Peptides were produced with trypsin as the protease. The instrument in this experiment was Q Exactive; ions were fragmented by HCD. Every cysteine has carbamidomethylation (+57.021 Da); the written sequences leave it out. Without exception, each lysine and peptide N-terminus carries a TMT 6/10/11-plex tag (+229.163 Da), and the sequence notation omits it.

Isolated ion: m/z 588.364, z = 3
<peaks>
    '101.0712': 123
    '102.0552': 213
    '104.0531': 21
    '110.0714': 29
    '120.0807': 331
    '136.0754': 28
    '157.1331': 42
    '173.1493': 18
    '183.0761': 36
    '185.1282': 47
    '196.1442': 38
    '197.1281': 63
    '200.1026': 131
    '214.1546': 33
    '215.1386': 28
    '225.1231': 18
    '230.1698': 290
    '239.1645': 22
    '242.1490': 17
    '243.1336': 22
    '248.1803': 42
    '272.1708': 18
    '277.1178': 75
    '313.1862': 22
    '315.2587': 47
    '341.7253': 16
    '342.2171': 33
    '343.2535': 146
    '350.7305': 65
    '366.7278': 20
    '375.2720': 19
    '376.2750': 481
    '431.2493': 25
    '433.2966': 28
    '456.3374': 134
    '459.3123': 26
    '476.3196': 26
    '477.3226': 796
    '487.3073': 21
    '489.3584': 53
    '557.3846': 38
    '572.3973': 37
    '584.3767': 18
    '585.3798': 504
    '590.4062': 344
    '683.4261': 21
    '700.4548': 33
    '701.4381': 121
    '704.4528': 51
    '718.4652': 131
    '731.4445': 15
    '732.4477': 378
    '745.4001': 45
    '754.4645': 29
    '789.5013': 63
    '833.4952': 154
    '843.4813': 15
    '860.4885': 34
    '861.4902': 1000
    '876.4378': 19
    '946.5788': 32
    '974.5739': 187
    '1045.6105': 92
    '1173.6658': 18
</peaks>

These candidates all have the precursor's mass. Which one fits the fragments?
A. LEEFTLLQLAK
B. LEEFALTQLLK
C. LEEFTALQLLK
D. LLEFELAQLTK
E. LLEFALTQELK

Selected: D, LLEFELAQLTK. For the b and y ions, the match counts are 2 for A, 3 for B, 3 for C, 14 for D and 6 for E.

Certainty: 99%
Matched peaks: b5+ at 861.4902, y2+ at 477.3226, b3+ at 585.3798, y1+ at 376.2750, b4+ at 732.4477, y3+ at 590.4062, F immonium at 120.0807, whole tag at 230.1698, E immonium at 102.0552, b6+ at 974.5739, a5+ at 833.4952, b1+ at 343.2535, b2+ at 456.3374, y4+ at 718.4652, AQ internal at 200.1026, Q immonium at 101.0712, y4-NH3+ at 701.4381, b7+ at 1045.6105, EF internal at 277.1178, y4-H2O++ at 350.7305, y5+ at 789.5013, LT-H2O internal at 197.1281, a4+ at 704.4528, LA internal at 185.1282, a1+ at 315.2587, LA-CO internal at 157.1331, a3+ at 557.3846, y3-H2O+ at 572.3973, y4-H2O+ at 700.4548, QL-CO internal at 214.1546, a6+ at 946.5788, LT internal at 215.1386, y2-H2O+ at 459.3123, y2++ at 239.1645, LE internal at 243.1336, LAQ internal at 313.1862, b8+ at 1173.6658, LE-H2O internal at 225.1231, QL internal at 242.1490, b5-H2O+ at 843.4813